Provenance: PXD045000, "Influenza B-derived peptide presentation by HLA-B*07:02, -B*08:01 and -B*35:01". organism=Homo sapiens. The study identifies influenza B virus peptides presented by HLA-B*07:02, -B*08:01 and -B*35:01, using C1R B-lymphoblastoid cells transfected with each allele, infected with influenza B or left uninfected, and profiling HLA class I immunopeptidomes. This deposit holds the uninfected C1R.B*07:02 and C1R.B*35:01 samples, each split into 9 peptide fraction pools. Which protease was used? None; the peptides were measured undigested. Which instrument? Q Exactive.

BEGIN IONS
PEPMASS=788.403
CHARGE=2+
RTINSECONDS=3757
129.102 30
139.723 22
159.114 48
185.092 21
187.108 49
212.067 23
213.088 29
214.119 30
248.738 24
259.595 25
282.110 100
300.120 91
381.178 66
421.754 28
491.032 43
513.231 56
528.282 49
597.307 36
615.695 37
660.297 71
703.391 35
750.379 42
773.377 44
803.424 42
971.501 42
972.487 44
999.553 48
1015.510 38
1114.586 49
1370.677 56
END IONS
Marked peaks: b3-H2O = 282.110, b3 = 300.120, b6 = 660.297, b4-H2O = 381.178, b5 = 513.231, b13-NH3 = 1370.677, internal SV = 187.108, b10 = 1114.586, internal SV-CO = 159.114, b7 = 773.377, y8 = 803.424, b9 = 1015.510, internal VN = 214.119, b2 = 213.088, a2 = 185.092
ID: DPSVNFLKNVGESVA
Reliability: 99%
Next best: none found
Modifications: none
Intensity explained: 60%
Backbone bonds with an ion: 7 of 14
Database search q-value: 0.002
Species: Homo sapiens
Neutral mass: 1574.791 Da